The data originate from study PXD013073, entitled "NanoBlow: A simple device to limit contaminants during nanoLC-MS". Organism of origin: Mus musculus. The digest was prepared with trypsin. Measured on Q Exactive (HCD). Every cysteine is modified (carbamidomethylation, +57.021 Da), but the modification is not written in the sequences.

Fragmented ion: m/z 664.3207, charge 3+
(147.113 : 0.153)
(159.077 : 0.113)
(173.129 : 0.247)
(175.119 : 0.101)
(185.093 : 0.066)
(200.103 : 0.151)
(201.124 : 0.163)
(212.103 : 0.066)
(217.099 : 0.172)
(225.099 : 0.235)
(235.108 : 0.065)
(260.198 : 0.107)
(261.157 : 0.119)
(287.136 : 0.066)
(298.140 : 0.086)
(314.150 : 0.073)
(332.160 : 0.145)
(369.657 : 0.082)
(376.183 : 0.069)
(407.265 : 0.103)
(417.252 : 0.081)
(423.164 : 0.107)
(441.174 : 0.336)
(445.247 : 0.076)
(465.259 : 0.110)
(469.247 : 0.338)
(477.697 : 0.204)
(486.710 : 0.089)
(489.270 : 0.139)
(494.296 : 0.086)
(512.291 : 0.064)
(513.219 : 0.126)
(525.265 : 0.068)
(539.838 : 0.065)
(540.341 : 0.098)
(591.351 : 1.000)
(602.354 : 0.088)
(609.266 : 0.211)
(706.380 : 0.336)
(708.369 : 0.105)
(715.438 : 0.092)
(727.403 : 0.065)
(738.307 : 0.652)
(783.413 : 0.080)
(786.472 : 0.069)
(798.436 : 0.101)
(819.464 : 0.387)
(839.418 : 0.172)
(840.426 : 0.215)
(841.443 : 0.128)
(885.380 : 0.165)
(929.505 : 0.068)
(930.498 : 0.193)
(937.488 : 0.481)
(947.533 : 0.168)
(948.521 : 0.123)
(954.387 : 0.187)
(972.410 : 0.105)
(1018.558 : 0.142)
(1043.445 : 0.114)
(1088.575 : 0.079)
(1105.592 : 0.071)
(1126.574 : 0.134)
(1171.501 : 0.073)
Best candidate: SHSEPAEFSAQLDPSFIK isolated at M+1
Confidence in the match: 0.90
Chemical formula: C89H132N22O30; Intensity explained: 62%; Backbone bonds with an ion: 14 of 17; From protein: 3-mercaptopyruvate sulfurtransferase (Mpst, Q99J99); Species: Mus musculus; Neutral mass: 1989.940 Da (M+1 peak); Stretches of unproven order: S1-H2, S3-E4, P5-A6
Fragment annotation:
(147.113 : 0.153) <y1>
(159.077 : 0.113) <int. SA>
(173.129 : 0.247) <?>
(175.119 : 0.101) <?>
(185.093 : 0.066) <int. PS>
(200.103 : 0.151) <int. AQ>
(201.124 : 0.163) <?>
(212.103 : 0.066) <?>
(217.099 : 0.172) <int. FS-H2O>
(225.099 : 0.235) <b2>
(235.108 : 0.065) <int. FS>
(260.198 : 0.107) <y2>
(261.157 : 0.119) <?>
(287.136 : 0.066) <int. SAQ>
(298.140 : 0.086) <int. EPA>
(314.150 : 0.073) <int. PSF-H2O>
(332.160 : 0.145) <int. PSF>
(369.657 : 0.082) <b7^2+>
(376.183 : 0.069) <?>
(407.265 : 0.103) <y3>
(417.252 : 0.081) <?>
(423.164 : 0.107) <b4-H2O>
(441.174 : 0.336) <b4>
(445.247 : 0.076) <int. PSFI>
(465.259 : 0.110) <y8-H2O^2+>
(469.247 : 0.338) <?>
(477.697 : 0.204) <b9-H2O^2+>
(486.710 : 0.089) <b9^2+>
(489.270 : 0.139) <?>
(494.296 : 0.086) <y4>
(512.291 : 0.064) <?>
(513.219 : 0.126) <b10-H2O^2+>
(525.265 : 0.068) <?>
(539.838 : 0.065) <?>
(540.341 : 0.098) <?>
(591.351 : 1.000) <y5>
(602.354 : 0.088) <?>
(609.266 : 0.211) <b6>
(706.380 : 0.336) <y6>
(708.369 : 0.105) <?>
(715.438 : 0.092) <?>
(727.403 : 0.065) <?>
(738.307 : 0.652) <b7>
(783.413 : 0.080) <?>
(786.472 : 0.069) <?>
(798.436 : 0.101) <?>
(819.464 : 0.387) <y7>
(839.418 : 0.172) <?>
(840.426 : 0.215) <?>
(841.443 : 0.128) <?>
(885.380 : 0.165) <b8>
(929.505 : 0.068) <y8-H2O>
(930.498 : 0.193) <y8-NH3>
(937.488 : 0.481) <?>
(947.533 : 0.168) <?>
(948.521 : 0.123) <?>
(954.387 : 0.187) <?>
(972.410 : 0.105) <b9>
(1018.558 : 0.142) <y9>
(1043.445 : 0.114) <b10>
(1088.575 : 0.079) <y10-NH3>
(1105.592 : 0.071) <y10>
(1126.574 : 0.134) <?>
(1171.501 : 0.073) <b11>